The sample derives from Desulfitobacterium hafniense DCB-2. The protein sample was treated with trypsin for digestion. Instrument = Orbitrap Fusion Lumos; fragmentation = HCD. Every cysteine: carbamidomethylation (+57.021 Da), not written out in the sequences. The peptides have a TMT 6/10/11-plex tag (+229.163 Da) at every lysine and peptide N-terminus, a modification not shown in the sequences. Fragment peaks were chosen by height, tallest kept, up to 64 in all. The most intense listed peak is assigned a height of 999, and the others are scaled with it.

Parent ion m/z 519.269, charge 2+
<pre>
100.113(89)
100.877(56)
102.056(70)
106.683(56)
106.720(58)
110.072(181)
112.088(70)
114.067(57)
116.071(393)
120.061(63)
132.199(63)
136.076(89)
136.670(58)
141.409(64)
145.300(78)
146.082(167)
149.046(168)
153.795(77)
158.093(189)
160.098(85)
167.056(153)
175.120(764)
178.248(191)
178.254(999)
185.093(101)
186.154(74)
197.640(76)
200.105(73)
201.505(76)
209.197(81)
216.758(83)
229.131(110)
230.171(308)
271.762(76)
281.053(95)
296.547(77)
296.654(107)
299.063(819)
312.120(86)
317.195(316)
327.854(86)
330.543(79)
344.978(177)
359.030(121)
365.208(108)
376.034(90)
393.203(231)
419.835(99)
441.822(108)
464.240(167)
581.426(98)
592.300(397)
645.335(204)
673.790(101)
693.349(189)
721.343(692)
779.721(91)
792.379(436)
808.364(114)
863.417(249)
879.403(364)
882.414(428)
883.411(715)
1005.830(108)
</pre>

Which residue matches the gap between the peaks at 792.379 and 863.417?
The separation is 71.038, consistent with alanine (A) at residue mass 71.037.

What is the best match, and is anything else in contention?
M[+31.9898]AQEAAR [highly likely]

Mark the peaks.
E immonium (102.06), R-NH3 immonium (112.09), y1-NH3 (158.09), y1 (175.12), y2-NH3 (229.13), tag ion (230.17), y3 (317.20), a1 (365.21), b1 (393.20), b2 (464.24), b3 (592.30), y6 (645.34), a4 (693.35), b4 (721.34), b5 (792.38), b6 (863.42)

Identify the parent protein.
Methyl-accepting chemotaxis sensory transducer (Dhaf_4430, B8FVN3), residues 594 to 600.

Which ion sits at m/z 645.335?
That peak, m/z 645.335, is y6: the last 6 residues (AQEAAR), charge 1+.